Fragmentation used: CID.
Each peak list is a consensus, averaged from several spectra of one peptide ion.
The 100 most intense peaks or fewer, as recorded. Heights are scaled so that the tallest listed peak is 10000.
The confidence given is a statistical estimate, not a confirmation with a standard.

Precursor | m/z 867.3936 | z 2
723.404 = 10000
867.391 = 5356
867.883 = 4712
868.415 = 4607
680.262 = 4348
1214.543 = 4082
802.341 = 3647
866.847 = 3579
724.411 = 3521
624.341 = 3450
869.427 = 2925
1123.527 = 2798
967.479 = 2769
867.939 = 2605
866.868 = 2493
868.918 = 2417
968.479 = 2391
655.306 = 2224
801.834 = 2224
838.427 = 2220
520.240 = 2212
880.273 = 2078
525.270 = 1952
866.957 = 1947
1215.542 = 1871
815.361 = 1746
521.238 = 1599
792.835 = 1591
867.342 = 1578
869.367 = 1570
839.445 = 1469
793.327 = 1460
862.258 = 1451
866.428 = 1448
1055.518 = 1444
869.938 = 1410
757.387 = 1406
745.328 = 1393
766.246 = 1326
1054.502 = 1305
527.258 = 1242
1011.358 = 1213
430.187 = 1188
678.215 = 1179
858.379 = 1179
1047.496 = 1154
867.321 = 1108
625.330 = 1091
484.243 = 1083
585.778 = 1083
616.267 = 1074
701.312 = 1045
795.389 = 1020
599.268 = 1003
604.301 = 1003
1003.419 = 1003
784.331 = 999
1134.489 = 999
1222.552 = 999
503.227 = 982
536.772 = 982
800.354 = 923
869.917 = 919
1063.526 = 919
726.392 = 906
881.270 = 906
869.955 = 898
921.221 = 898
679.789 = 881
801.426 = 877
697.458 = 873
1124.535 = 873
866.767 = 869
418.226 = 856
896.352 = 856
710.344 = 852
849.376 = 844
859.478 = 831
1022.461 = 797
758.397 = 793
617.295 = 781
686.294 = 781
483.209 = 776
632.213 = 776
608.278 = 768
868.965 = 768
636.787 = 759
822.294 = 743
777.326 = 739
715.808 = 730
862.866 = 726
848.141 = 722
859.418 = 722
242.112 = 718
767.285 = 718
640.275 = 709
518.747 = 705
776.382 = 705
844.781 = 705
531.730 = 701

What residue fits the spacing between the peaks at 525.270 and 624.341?
The difference is 99.071, which corresponds to valine (V), residue mass 99.068.

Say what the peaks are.
ion	m/z
y4	520.240
y5 +C[+57.0215]	680.262
y6 +S	767.285
y7 +E	896.352
y8 +D	1011.358
b5	525.270
b6 +V	624.341
b7 +V	723.404
b8 +D	838.427
b9 +E	967.479
b9^2+	484.243
b10 +S	1054.502
b11 +C[+57.0215]	1214.543
b14^2+ +WSD	801.834
b10-H2O^2+	518.747
b11-NH3^2+	599.268
b14-H2O^2+	792.835
b14-NH3^2+	793.327
precursor-H2O^2+	858.379
precursor^2+	867.391
y4 13C	521.238
b7 13C	724.411
b14^2+ 13C	802.341
precursor^2+ 13C	867.883
b9 13C	968.479
b10 13C	1055.518
b11 13C	1215.542

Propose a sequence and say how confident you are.
* RGPDVVVDESC[+57.0215]WSDL, probability 0.99

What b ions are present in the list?
b5, b6, b7, b8, b9, b10, b11 and b14.

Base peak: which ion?
The signal at m/z 723.404 corresponds to b7, namely the first 7 residues (RGPDVVV), charge 1+.

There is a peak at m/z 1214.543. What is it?
Identity of m/z 1214.543: b11 - the first 11 residues (RGPDVVVDESC), charge 1+.

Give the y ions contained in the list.
y4, y5, y6, y7 and y8.